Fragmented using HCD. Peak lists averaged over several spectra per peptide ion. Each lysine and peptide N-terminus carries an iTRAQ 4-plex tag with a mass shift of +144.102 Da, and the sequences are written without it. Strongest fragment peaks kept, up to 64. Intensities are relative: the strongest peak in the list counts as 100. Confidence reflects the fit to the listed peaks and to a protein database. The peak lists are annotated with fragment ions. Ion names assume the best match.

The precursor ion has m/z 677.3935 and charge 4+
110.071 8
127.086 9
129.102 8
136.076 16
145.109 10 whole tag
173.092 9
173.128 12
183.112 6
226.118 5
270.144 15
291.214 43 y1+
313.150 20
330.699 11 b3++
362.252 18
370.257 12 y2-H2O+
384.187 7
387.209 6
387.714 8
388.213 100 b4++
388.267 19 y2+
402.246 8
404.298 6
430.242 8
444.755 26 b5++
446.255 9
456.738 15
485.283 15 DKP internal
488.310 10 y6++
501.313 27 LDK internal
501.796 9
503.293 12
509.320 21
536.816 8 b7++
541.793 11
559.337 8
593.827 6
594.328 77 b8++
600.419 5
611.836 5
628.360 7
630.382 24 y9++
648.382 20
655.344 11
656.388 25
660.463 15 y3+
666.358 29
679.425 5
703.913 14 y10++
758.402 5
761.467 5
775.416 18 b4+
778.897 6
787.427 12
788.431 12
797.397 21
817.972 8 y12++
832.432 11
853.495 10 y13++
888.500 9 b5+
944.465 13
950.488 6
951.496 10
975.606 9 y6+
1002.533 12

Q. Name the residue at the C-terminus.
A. K, that is, lysine.

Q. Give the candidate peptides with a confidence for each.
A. KNEDILADLFGNISLDKPK, 0.99